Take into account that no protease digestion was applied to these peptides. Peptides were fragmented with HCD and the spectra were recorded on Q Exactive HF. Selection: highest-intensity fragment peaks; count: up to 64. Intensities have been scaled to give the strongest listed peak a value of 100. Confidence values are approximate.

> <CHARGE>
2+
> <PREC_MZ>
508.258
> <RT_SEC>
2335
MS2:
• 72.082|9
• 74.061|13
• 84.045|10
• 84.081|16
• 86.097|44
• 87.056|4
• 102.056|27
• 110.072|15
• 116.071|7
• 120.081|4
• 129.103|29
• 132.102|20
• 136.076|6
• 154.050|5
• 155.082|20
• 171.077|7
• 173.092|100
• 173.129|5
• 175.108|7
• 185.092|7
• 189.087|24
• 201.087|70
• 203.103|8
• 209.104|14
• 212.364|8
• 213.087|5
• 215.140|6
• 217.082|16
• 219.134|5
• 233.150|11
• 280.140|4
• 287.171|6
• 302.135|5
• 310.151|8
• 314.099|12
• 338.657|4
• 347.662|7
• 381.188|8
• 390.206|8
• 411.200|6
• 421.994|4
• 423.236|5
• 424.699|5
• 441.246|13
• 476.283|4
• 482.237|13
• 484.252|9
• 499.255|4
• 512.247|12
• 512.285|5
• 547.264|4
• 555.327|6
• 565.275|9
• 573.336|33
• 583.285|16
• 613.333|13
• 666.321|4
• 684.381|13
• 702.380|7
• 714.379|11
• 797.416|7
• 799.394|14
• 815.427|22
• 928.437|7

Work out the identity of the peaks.
m/z 132.10: y1 +L
m/z 233.15: y2 +T
m/z 441.25: y4 +HA
m/z 512.29: y5 +A
m/z 613.33: y6 +T
m/z 714.38: y7 +T
m/z 815.43: y8 +T
m/z 201.09: b2 +AE
m/z 302.14: b3 +T
m/z 215.14: y2-H2O
m/z 423.24: y4-H2O
m/z 797.42: y8-H2O
m/z 347.66: b7-H2O++
m/z 173.09: a2
m/z 499.26: prec-H2O++
m/z 175.11: int TT-CO
m/z 185.09: int TT-H2O
m/z 203.10: int TT
m/z 209.10: int AH
m/z 280.14: int AHA
m/z 310.15: int TAH
m/z 381.19: int TAHA
m/z 411.20: int TTAH
m/z 74.06: Imm-T
m/z 84.05: Imm-E-H2O
m/z 86.10: Imm-L/I
m/z 102.06: Imm-E
m/z 110.07: Imm-H

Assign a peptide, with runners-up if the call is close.
AETTTAHATL (99%)

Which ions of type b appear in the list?
b2 and b3.

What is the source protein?
Dihydropyrimidinase-related protein 5 (DPYSL5, Q9BPU6), residues 269 to 278.